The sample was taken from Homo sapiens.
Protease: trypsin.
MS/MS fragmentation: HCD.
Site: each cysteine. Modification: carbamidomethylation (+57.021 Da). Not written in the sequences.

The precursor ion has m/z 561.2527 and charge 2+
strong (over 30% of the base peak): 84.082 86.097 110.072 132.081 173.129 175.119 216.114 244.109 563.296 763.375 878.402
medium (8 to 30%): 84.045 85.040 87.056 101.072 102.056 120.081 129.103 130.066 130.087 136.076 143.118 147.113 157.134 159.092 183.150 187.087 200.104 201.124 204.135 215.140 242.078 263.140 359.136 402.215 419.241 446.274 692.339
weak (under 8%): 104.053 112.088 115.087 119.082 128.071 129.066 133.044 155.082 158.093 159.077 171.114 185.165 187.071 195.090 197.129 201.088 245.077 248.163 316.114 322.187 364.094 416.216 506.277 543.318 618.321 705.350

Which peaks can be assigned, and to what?
175.119: y1 +R | 322.187: y2 +F | 419.241: y3 +P | 506.277: y4 +S | 563.296: y5 +G | 692.339: y6 +E | 763.375: y7 +A | 878.402: y8 +D | 244.109: b2 +GW | 359.136: b3 +D | 158.093: y1-NH3 | 402.215: y3-NH3 | 216.114: a2 | 316.114: internal-DAE | 84.045: E-H2O immonium | 102.056: E immonium | 112.088: R-NH3 immonium | 120.081: F immonium | 159.092: W immonium

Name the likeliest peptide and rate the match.
GWDAEGSPFR [confident, 99%]

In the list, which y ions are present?
y1, y2, y3, y4, y5, y6, y7 and y8.

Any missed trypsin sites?
No missed sites.

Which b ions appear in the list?
b2 and b3.